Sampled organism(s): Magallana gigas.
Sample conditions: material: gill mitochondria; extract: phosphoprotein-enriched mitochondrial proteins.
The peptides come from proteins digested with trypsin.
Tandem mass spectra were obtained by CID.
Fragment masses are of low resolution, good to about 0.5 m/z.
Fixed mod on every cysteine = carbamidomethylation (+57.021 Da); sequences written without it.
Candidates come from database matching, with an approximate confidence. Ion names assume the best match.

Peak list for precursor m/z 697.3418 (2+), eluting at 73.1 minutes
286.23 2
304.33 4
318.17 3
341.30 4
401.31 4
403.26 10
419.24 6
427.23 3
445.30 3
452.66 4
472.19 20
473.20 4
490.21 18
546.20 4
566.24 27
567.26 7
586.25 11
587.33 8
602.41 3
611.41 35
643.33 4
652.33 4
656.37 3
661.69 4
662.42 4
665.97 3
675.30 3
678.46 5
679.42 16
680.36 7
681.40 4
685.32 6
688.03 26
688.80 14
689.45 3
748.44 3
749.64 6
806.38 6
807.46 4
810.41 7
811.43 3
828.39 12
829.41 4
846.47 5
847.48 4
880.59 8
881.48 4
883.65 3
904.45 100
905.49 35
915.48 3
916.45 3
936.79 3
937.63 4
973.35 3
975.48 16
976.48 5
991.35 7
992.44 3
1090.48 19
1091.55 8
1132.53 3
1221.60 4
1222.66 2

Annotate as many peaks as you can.
* 403.26 = y3
* 419.24 = b4
* 472.19 = b5-H2O
* 473.20 = b5-H2O isotope
* 490.21 = b5
* 566.24 = y4
* 567.26 = y4 isotope
* 611.41 = y10²⁺
* 679.42 = y5
* 680.36 = y5 isotope
* 688.03 = precursor-H2O²⁺
* 810.41 = b8-H2O
* 828.39 = b8
* 829.41 = b8 isotope
* 904.45 = y7
* 905.49 = y7 isotope
* 973.35 = b9-H2O
* 975.48 = y8
* 976.48 = y8 isotope
* 991.35 = b9
* 992.44 = b9 isotope
* 1090.48 = b10 or y9
* 1221.60 = y10
* 1222.66 = y10 isotope

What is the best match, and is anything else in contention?
ATMDAPQIYVER
Match confidence: confident, 99%

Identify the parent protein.
Nucleoside diphosphate kinase-like domain-containing protein (A0A8W8NQE0), residues 6 to 17 (not unique: other genes encoding it, 1).

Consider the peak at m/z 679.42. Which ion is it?
Peak at m/z 679.42, assigned y5: the last 5 residues (IYVER), charge 1+.